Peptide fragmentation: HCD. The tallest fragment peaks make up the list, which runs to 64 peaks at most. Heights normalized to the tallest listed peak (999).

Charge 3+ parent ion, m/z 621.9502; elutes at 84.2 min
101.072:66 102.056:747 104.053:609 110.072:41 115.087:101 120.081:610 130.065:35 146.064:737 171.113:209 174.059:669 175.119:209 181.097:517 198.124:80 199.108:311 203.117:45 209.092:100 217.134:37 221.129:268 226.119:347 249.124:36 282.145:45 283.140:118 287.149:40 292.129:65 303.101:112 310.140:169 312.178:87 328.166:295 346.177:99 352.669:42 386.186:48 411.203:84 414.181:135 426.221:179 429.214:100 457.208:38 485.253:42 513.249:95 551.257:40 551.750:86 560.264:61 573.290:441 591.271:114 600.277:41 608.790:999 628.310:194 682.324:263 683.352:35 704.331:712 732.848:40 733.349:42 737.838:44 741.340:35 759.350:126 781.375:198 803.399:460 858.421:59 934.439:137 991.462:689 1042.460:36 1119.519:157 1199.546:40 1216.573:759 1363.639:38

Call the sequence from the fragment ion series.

At charge 3+, a precursor m/z of 621.9502 gives a neutral mass of 1862.829 Da.

Reading the y ions from the C-terminus, with water plus a proton (19.018) as the start:
y1 175.119: +156.101 = R
y2 312.178: +137.059 = H
y3 426.221: +114.043 = N
y4 573.290: +147.069 = F
y5 704.331: +131.041 = M
y6 803.399: +99.068 = V
y7 934.439: +131.040 = M
y8 991.462: +57.023 = G
y9 1119.519: +128.057 = Q
y10 1216.573: +97.054 = P
y11 1363.639: +147.066 = F
Last y ion to whole peptide (MH+): 500.20 = residues not identified by this step

b series read N-terminus first; origin at a proton (1.007):
b1 174.059: +173.052 = M with the terminal +42.01
b2 303.101: +129.042 = E

Between the cleavages of b 303.101 and y 1363.639, by the precursor mass: 198.10 = a gap that may be P + T (this step gives no order)

The steps fix (ac)-ME[gap 198.10]FPQGMVMFNHR, where a mass stands for residues that they leave open.

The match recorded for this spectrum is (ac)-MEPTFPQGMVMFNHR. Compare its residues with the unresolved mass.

198.10: PT, 198.100 by calculation
The whole peptide comes to 1862.827 Da, against 1862.829 measured.

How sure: 99%
Ion assignments:
| m/z | ion |
|---|---|
| 175.119 | y1 |
| 312.178 | y2 |
| 426.221 | y3 |
| 573.290 | y4 |
| 287.149 | y4(2+) |
| 704.331 | y5 |
| 352.669 | y5(2+) |
| 803.399 | y6 |
| 934.439 | y7 |
| 991.462 | y8 |
| 1119.519 | y9 |
| 560.264 | y9(2+) |
| 1216.573 | y10 |
| 608.790 | y10(2+) |
| 1363.639 | y11 |
| 682.324 | y11(2+) |
| 732.848 | y12(2+) |
| 781.375 | y13(2+) |
| 174.059 | b1 |
| 303.101 | b2 |
| 551.750 | y9-17(2+) |
| 1199.546 | y10-17 |
| 600.277 | y10-17(2+) |
| 146.064 | a1 |
| 171.113 | int PT-28 |
| 181.097 | int PT-18 |
| 198.124 | int PQ-28 |
| 199.108 | int PT |
| 221.129 | int TF-28 |
| 226.119 | int PQ |
| 249.124 | int TF |
| 283.140 | int PQG |
| 328.166 | int PTF-18 |
| 346.177 | int PTF |
| 414.181 | int PQGM |
| 513.249 | int PQGMV |
| 628.310 | int PTFPQG |
| 101.072 | imm(Q) |
| 102.056 | imm(E) |
| 104.053 | imm(M) |
| 110.072 | imm(H) |
| 120.081 | imm(F) |
| 733.349 | y12(2+) iso1 |